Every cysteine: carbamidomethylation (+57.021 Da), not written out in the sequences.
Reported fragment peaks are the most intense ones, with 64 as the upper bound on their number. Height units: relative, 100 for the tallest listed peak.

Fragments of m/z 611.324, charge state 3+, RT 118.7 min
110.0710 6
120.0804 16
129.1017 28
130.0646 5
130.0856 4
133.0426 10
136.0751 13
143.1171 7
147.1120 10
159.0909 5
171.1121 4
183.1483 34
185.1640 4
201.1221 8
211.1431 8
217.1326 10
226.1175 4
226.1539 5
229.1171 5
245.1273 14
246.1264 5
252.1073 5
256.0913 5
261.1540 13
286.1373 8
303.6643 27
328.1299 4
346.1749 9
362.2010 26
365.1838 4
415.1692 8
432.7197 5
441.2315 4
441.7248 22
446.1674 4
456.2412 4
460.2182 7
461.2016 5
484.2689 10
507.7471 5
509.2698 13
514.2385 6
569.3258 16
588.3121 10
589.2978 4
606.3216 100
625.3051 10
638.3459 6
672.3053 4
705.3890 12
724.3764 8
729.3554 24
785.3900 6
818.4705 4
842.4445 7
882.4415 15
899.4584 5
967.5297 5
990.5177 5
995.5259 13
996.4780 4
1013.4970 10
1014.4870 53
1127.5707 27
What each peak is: 120.0804 [imm. F] | 129.1017 [y1-H2O] | 130.0856 [y1-NH3] | 133.0426 [imm. C(cam)] | 143.1171 [internal-LG-CO] | 147.1120 [y1] | 171.1121 [internal-LG] | 201.1221 [internal-DL-CO] | 217.1326 [internal-PF-CO] | 226.1539 [b2] | 229.1171 [internal-DL] | 245.1273 [internal-PF] | 261.1540 [y2] | 286.1373 [internal-LGD] | 303.6643 [y5++] | 346.1749 [internal-PFT] | 362.2010 [y3] | 365.1838 [b6++] | 441.2315 [b8-H2O++] | 441.7248 [b8-NH3++] | 446.1674 [internal-CLGD] | 456.2412 [b4] | 460.2182 [internal-PFTN] | 507.7471 [b9++] | 509.2698 [y4] | 569.3258 [b5] | 588.3121 [y5-H2O] | 589.2978 [y5-NH3] | 606.3216 [y5] | 705.3890 [y6] | 729.3554 [b6] | 818.4705 [y7] | 842.4445 [b7] | 882.4415 [b8-NH3] | 899.4584 [b8] | 990.5177 [y9] | 996.4780 [b9-H2O] | 1014.4870 [b9] | 1127.5707 [b10]
Match: KPTELCLGDLVPFTNK
Certainty: 99%
PTMs: only the fixed ones
Formula: C82H134N20O25S
Calculated monoisotopic mass: 1830.9550 Da
Bonds covered: 13 of 15
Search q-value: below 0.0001

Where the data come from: Digestion protease: trypsin. Note that the data were acquired on Q Exactive HF with HCD fragmentation.